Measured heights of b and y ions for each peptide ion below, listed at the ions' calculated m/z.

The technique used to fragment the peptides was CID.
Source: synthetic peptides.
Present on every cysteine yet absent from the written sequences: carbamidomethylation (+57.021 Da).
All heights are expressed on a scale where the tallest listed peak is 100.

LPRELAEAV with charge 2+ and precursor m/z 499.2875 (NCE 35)
189.123  16% <y2>
211.144  1% <b2>
248.648  1% <b4++>
305.190  1% <b5++>
318.166  2% <y3>
340.708  2% <b6++>
367.245  3% <b3>
389.203  3% <y4>
394.219  1% <y7++>
405.229  15% <b7++>
440.748  100% <b8++>
442.745  6% <y8++>
502.287  1% <y5>
609.372  10% <b5>
631.330  1% <y6>
680.409  17% <b6>
787.431  1% <y7>
809.452  44% <b7>
880.489  24% <b8>
884.484  2% <y8>

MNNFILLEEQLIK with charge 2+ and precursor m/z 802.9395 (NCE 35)
246.091  5% <b2>
260.197  3% <y2>
360.134  7% <b3>
373.281  6% <y3>
380.216  1% <y6++>
493.300  1% <y8++>
501.340  11% <y4>
507.202  18% <b4>
620.286  23% <b5>
623.376  1% <y10++>
630.382  26% <y5>
680.398  1% <y11++>
733.370  13% <b6>
759.425  60% <y6>
846.454  10% <b7>
872.509  62% <y7>
975.497  7% <b8>
985.593  100% <y8>
1098.677  50% <y9>
1104.539  6% <b9>
1232.598  6% <b10>
1245.745  10% <y10>
1345.682  10% <b11>
1359.788  9% <y11>
1458.766  17% <b12>
1473.831  1% <y12>

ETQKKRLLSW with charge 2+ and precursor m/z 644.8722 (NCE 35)
205.097  9% <y1>
231.098  2% <b2>
292.129  34% <y2>
308.177  1% <b5++>
359.156  2% <b3>
386.227  1% <b6++>
405.213  5% <y3>
442.769  4% <b7++>
465.798  10% <y7++>
487.251  11% <b4>
499.311  51% <b8++>
518.297  4% <y4>
529.827  19% <y8++>
542.827  100% <b9++>
580.351  77% <y9++>
615.346  13% <b5>
674.398  56% <y5>
771.447  11% <b6>
802.493  72% <y6>
884.531  9% <b7>
930.588  30% <y7>
997.615  23% <b8>
1058.647  6% <y8>
1084.647  3% <b9>

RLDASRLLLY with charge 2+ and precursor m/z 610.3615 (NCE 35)
182.081  2% <y1>
270.192  9% <b2>
272.148  1% <b5++>
295.165  9% <y2>
339.221  1% <y5++>
350.198  18% <b6++>
385.219  84% <b3>
406.741  6% <b7++>
408.249  1% <y3>
456.257  7% <b4>
463.283  44% <b8++>
519.825  52% <b9++>
521.333  1% <y4>
532.311  1% <y9++>
543.289  4% <b5>
677.434  1% <y5>
699.390  2% <b6>
764.466  5% <y6>
812.474  1% <b7>
835.504  100% <y7>
925.558  1% <b8>
950.531  14% <y8>
1038.642  1% <b9>
1063.615  15% <y9>

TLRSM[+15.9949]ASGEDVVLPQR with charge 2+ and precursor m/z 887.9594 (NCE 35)
303.178  1% <y2>
371.240  3% <b3>
400.230  15% <y3>
410.703  8% <b8++>
458.272  10% <b4>
475.224  4% <b9++>
478.264  3% <y8++>
513.314  16% <y4>
532.737  5% <b10++>
550.291  6% <y10++>
582.272  7% <b11++>
585.809  6% <y11++>
605.308  5% <b5>
612.383  14% <y5>
631.806  5% <b12++>
659.327  10% <y12++>
676.345  7% <b6>
688.348  9% <b13++>
702.843  8% <y13++>
711.451  100% <y6>
763.377  20% <b7>
800.904  15% <b15++>
820.398  12% <b8>
826.478  39% <y7>
837.436  34% <y15++>
949.441  15% <b9>
955.521  3% <y8>
1012.542  10% <y9>
1064.468  54% <b10>
1099.574  18% <y10>
1163.536  4% <b11>
1170.611  5% <y11>
1262.604  7% <b12>
1317.647  3% <y12>
1375.689  25% <b13>
1404.679  7% <y13>
1472.741  1% <b14>
1560.780  1% <y14>
1600.800  9% <b15>

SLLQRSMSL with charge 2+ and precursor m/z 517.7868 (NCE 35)
201.123  27% <b2>
219.134  47% <y2>
297.157  1% <y5++>
314.207  17% <b3>
343.203  1% <b6++>
350.174  6% <y3>
361.187  2% <y6++>
408.723  9% <b7++>
417.729  100% <y7++>
437.206  7% <y4>
442.266  9% <b4>
452.239  62% <b8++>
474.271  6% <y8++>
593.308  26% <y5>
598.367  16% <b5>
685.399  10% <b6>
721.366  44% <y6>
816.440  86% <b7>
834.450  53% <y7>
903.472  18% <b8>
947.534  1% <y8>

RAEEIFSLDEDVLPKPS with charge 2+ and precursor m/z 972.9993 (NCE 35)
331.198  1% <y3>
357.188  1% <b3>
428.250  13% <y4>
486.231  3% <b4>
500.253  1% <y9++>
531.267  1% <b9++>
541.334  4% <y5>
595.788  1% <b10++>
599.315  3% <b5>
600.311  1% <y11++>
640.403  7% <y6>
653.302  1% <b11++>
702.836  1% <b12++>
730.388  1% <y13++>
746.383  6% <b6>
755.430  2% <y7>
759.378  1% <b13++>
807.904  1% <b14++>
833.415  2% <b7>
859.430  1% <y15++>
871.952  2% <b15++>
884.472  9% <y8>
920.478  7% <b16++>
946.499  7% <b8>
999.499  2% <y9>
1061.526  20% <b9>
1112.583  1% <y10>
1190.569  5% <b10>
1199.615  2% <y11>
1305.596  30% <b11>
1346.684  2% <y12>
1404.664  17% <b12>
1459.768  2% <y13>
1517.748  100% <b13>
1588.810  1% <y14>
1614.801  1% <b14>
1717.853  1% <y15>
1742.896  3% <b15>
1788.890  1% <y16>

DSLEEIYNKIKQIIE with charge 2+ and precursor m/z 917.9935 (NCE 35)
261.145  1% <y2>
316.150  3% <b3>
374.229  3% <y3>
436.284  1% <y7++>
445.193  12% <b4>
493.306  1% <y8++>
502.287  11% <y4>
546.764  4% <b9++>
574.837  43% <y9++>
603.306  2% <b10++>
630.382  34% <y5>
631.379  10% <y10++>
667.354  4% <b11++>
687.320  50% <b6>
695.901  7% <y11++>
731.383  39% <b12++>
743.466  22% <y6>
760.422  9% <y12++>
787.925  81% <b13++>
816.964  5% <y13++>
850.383  25% <b7>
860.480  21% <y14++>
871.561  24% <y7>
964.426  12% <b8>
985.604  29% <y8>
1092.521  18% <b9>
1148.667  45% <y9>
1205.605  100% <b10>
1261.751  16% <y10>
1333.700  47% <b11>
1390.794  8% <y11>
1461.758  9% <b12>
1519.837  2% <y12>
1574.842  8% <b13>
1632.921  1% <y13>
1687.927  1% <b14>
1719.953  1% <y14>

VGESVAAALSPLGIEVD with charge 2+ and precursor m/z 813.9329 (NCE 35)
233.113  1% <y2>
286.140  1% <b3>
362.156  6% <y3>
373.172  1% <b4>
472.240  2% <b5>
475.240  1% <y4>
532.261  3% <y5>
543.277  3% <b6>
614.314  15% <b7>
645.345  1% <y6>
685.352  9% <b8>
742.398  23% <y7>
798.436  89% <b9>
829.430  100% <y8>
885.468  13% <b10>
942.514  11% <y9>
982.520  1% <b11>
1013.551  23% <y10>
1084.589  5% <y11>
1095.604  5% <b12>
1152.626  3% <b13>
1155.626  5% <y12>
1254.694  1% <y13>
1265.710  25% <b14>
1341.726  1% <y14>
1394.753  9% <b15>